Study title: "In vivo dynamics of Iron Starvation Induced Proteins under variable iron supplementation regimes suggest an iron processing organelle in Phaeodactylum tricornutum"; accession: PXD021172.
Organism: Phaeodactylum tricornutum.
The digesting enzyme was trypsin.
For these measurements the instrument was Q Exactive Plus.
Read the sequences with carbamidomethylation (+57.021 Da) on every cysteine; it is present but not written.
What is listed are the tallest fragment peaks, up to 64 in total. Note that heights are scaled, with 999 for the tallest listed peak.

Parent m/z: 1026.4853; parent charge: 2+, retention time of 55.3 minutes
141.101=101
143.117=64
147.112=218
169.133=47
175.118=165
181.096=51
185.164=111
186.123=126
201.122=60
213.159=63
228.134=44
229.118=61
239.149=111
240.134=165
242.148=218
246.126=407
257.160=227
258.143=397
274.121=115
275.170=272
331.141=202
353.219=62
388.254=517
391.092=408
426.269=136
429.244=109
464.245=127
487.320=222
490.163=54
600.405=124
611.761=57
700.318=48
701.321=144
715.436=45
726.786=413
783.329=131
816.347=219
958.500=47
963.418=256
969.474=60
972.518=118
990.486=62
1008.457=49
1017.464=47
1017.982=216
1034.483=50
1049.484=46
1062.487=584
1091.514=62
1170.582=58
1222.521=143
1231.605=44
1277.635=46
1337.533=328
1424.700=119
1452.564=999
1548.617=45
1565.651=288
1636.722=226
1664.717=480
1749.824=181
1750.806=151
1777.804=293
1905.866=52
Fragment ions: 147.11 is y1 +K, 275.17 is y2 +Q, 388.25 is y3 +L, 487.32 is y4 +V, 600.41 is y5 +I, 715.44 is y6 +D, 990.49 is y8 +CD, 701.32 is b7, 816.35 is b8 +D, 963.42 is b9 +F, 1062.49 is b10 +V, 1222.52 is b11 +C, 611.76 is b11++, 1337.53 is b12 +D, 1452.56 is b13 +D, 726.79 is b13++, 1565.65 is b14 +I, 783.33 is b14++, 1664.72 is b15 +V, 1777.80 is b16 +L, 1905.87 is b17 +Q, 257.16 is y2-H2O, 258.14 is y2-NH3, 1548.62 is b14-NH3, 1034.48 is a10, 1636.72 is a15, 1017.98 is prec-NH3++, 185.16 is internal-IV-CO, 201.12 is internal-DI-CO, 213.16 is internal-IV, 228.13 is internal-GGL, 229.12 is internal-DI, 242.15 is internal-LQ, 391.09 is internal-CDD, 490.16 is internal-VCDD
Proposed peptide: DSGGLRDDFVCDDIVLQK (0.99)
Elemental formula: C86H138N24O32S | Theoretical neutral mass: 2050.9630 Da | Error: -3.4 ppm | Matched intensity: 72% | Cleavages seen: 11 of 17 | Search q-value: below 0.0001 | Precursor neutral mass: 2050.956 Da